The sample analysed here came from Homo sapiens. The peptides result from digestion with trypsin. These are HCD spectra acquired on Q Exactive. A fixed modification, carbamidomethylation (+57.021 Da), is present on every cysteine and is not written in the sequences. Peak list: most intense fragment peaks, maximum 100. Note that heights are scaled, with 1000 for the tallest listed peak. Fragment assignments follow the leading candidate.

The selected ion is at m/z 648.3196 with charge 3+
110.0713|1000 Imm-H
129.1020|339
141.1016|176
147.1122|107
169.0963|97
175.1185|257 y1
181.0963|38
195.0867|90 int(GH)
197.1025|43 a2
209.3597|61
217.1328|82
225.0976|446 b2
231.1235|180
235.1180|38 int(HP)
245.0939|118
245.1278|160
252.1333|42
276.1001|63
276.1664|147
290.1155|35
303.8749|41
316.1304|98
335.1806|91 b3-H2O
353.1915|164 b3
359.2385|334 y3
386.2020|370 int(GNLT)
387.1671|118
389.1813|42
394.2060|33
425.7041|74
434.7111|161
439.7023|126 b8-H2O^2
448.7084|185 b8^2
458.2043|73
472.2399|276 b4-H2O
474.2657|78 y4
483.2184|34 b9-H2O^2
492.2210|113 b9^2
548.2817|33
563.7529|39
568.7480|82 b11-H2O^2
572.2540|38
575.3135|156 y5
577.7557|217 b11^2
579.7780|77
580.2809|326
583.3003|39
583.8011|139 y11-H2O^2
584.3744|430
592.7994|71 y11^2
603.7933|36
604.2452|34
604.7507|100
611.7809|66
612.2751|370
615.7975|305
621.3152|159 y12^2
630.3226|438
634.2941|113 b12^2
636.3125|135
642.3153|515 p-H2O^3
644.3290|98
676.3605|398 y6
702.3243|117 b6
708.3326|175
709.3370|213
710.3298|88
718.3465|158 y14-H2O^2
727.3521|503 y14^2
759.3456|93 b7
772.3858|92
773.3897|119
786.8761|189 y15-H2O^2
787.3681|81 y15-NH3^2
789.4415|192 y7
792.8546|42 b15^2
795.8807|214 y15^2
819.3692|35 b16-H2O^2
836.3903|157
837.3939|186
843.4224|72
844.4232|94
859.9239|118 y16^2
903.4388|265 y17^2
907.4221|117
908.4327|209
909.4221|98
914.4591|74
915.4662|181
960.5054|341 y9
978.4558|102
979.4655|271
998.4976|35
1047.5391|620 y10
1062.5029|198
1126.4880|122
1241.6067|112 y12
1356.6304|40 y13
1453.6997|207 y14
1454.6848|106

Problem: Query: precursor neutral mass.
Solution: Evaluating 3 × (m/z − 1.00728) gives 1941.937 Da.

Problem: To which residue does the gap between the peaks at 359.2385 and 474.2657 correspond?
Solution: A residue mass of 115.0269, that of aspartate (D), matches the observed gap of 115.0272.

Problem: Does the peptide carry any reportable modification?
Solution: No modifications to list.

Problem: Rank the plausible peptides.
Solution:
1) HSKHPDGHSGNLTTDALR (prob. 99%)

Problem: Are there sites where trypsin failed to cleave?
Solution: 1; cleavage was missed after K3.